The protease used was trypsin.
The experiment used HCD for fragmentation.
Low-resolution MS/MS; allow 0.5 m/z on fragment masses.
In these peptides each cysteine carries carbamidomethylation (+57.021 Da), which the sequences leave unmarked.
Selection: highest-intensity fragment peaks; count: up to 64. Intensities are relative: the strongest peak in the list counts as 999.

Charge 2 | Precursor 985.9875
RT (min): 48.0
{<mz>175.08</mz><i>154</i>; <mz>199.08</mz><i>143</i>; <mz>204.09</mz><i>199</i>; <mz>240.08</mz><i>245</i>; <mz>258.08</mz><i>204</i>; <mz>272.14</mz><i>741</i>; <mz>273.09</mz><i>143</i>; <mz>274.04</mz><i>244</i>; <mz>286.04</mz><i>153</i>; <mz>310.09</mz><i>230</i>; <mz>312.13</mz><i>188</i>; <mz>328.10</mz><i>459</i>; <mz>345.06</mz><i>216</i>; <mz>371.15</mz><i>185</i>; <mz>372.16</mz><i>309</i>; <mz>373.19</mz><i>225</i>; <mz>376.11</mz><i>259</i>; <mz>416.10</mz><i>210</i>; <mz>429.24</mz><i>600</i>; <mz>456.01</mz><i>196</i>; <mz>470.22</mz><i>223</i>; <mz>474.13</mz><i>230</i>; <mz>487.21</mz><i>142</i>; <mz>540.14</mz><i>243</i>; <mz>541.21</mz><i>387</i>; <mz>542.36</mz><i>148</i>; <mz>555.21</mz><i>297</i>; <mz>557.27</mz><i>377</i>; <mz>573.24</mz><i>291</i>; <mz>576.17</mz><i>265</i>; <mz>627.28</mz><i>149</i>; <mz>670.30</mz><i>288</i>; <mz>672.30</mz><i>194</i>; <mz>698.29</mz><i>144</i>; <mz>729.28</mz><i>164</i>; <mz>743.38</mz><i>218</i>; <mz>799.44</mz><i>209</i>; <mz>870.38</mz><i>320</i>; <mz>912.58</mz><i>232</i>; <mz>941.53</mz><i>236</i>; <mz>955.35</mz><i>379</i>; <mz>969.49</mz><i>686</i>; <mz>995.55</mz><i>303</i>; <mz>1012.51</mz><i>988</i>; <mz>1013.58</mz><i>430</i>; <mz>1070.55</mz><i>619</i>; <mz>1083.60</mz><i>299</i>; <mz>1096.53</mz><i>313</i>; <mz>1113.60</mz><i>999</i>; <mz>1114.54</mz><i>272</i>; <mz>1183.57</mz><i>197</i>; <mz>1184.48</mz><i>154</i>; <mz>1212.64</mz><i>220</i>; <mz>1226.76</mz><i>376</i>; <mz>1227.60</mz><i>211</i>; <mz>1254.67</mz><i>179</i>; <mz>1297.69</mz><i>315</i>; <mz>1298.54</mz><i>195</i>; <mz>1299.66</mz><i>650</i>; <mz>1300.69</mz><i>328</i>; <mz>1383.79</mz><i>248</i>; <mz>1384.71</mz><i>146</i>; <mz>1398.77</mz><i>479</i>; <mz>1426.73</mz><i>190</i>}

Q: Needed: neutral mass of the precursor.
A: 1969.960 Da, found by subtracting 1.00728 from the m/z and multiplying the difference by 2.

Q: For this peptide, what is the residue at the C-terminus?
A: K = lysine.

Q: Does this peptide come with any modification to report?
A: No, there is none to report.

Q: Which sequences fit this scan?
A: ESEQVVSEAAAAEIQGPGAK
ID confidence: 0.99
Other contenders: none

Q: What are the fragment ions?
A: 372.16 is y4, 429.24 is y5, 557.27 is y6, 670.30 is y7, 799.44 is y8, 941.53 is y10, 1012.51 is y11, 1083.60 is y12, 1212.64 is y13, 1299.66 is y14, 1398.77 is y15, 474.13 is b4, 573.24 is b5, 672.30 is b6, 258.08 is y3-NH3, 912.58 is y19-H2O^2, 199.08 is b2-H2O, 328.10 is b3-H2O, 555.21 is b5-H2O, 870.38 is y9 or b8-H2O, 1013.58 is y11 isotope, 1300.69 is y14 isotope

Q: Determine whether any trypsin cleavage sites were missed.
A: No missed sites.

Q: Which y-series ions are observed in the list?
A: y4, y5, y6, y7, y8, y10, y11, y12, y13, y14 and y15.

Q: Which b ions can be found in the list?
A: b4, b5 and b6.

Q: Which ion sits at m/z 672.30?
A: Peak m/z 672.30 -> b6: the first 6 residues (ESEQVV), charge 1+.